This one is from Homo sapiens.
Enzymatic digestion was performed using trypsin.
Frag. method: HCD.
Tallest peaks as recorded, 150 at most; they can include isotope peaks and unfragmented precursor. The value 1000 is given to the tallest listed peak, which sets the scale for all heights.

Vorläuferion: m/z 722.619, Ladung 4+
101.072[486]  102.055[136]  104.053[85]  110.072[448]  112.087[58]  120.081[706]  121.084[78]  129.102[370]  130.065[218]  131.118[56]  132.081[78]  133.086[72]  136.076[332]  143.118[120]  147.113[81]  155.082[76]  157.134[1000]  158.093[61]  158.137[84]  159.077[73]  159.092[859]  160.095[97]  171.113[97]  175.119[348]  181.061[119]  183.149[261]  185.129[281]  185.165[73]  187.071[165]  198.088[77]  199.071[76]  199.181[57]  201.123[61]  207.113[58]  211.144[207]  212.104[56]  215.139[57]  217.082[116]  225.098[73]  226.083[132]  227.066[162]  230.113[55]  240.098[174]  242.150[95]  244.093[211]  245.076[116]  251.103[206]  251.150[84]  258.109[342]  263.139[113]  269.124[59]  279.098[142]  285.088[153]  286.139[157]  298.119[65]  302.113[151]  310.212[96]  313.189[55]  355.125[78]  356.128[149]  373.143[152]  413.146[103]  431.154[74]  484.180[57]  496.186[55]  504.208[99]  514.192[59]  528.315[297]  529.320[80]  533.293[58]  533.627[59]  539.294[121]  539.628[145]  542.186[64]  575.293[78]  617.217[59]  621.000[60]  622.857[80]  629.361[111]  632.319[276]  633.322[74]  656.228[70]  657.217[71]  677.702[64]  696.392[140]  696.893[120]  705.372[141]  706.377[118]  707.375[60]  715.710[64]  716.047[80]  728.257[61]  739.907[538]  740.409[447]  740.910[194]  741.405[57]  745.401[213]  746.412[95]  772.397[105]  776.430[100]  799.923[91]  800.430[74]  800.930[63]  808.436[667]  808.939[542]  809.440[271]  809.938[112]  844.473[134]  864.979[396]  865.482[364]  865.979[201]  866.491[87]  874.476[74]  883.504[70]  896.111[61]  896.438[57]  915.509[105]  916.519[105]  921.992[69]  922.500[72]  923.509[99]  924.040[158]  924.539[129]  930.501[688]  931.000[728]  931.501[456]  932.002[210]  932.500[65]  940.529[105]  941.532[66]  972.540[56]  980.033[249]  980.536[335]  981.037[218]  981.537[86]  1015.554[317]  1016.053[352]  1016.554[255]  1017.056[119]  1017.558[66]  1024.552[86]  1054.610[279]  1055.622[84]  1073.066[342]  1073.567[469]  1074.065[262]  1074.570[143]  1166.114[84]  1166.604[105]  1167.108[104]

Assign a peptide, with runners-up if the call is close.
ALQDEWDAVMLHSFTLRQQLQTTR (99%)

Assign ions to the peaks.
y1+ at 175.119, y7+ at 874.476, y10++ at 622.857, y11++ at 696.392, y12++ at 739.907, y13++ at 808.436, y13+++ at 539.294, y14++ at 864.979, y15++ at 930.501, y16++ at 980.033, y17++ at 1015.554, y18++ at 1073.066, y18+++ at 715.710, y19++ at 1166.114, b2+ at 185.129, b3+ at 313.189, y1-NH3+ at 158.093, y13-NH3++ at 799.923, y15-NH3++ at 921.992, a2+ at 157.134, int(AV-CO) at 143.118, int(DA-CO) at 159.077, int(AV) at 171.113, int(DA) at 187.071, int(QT-H2O) at 212.104, int(TL) at 215.139, int(DE-CO) at 217.082, int(HS) at 225.098, int(DE-H2O) at 227.066, int(QT) at 230.113, int(LQ) at 242.150, int(QD) at 244.093, int(DE) at 245.076, int(LH) at 251.150, int(DAV) at 286.139, int(WD) at 302.113, int(DEW-H2O) at 413.146, int(DEW) at 431.154, imm(Q) at 101.072, imm(E) at 102.055, imm(M) at 104.053, imm(H) at 110.072, imm(R-NH3) at 112.087, imm(F) at 120.081, imm(W) at 159.092, imm(F) M+1 at 121.084, a2+ M+1 at 158.137, imm(W) M+1 at 160.095, y13+++ M+1 at 539.628, y11++ M+1 at 696.893, y18+++ M+1 at 716.047, y12++ M+1 at 740.409, y12++ M+2 at 740.910, y12++ M+3 at 741.405, y13-NH3++ M+1 at 800.430, y13-NH3++ M+2 at 800.930, y13++ M+1 at 808.939, y13++ M+2 at 809.440, y13++ M+3 at 809.938, y14++ M+1 at 865.482, y14++ M+2 at 865.979, y15-NH3++ M+1 at 922.500, y15++ M+1 at 931.000, y15++ M+2 at 931.501, y15++ M+3 at 932.002, y16++ M+1 at 980.536, y16++ M+2 at 981.037, y16++ M+3 at 981.537, y17++ M+1 at 1016.053, y17++ M+2 at 1016.554, y17++ M+3 at 1017.056, y18++ M+1 at 1073.567, y18++ M+2 at 1074.065, y18++ M+3 at 1074.570